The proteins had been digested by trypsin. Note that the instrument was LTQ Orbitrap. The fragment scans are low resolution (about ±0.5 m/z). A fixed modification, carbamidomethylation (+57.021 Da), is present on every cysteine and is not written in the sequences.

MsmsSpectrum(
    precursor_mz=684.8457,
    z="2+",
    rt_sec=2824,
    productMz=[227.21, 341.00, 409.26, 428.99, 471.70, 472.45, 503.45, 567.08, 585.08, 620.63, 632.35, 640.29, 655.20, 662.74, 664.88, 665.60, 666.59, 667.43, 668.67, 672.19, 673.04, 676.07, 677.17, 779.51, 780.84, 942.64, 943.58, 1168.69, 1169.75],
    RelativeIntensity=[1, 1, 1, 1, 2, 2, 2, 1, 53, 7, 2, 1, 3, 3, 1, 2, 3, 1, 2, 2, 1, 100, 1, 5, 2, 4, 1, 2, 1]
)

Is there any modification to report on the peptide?
No reportable modification.

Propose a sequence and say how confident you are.
EAPEYFESIKR (prob. 0.99)

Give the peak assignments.
parent-H2O^2+: 676.07
y9^2+: 585.08
y10^2+: 620.63
y6: 779.51
y7: 942.64
y5: 632.35
y4: 503.45
y7 iso1: 943.58
b4-H2O: 409.26

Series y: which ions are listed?
y4, y5, y6, y7, y9 and y10.

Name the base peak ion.
Ion parent-H2O^2+ is the peak at m/z 676.07: the whole peptide after loss of water.

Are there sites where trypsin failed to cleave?
1 in total, after K10.

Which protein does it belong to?
Glutamine--tRNA ligase (GLN4, P13188), residues 298 to 308.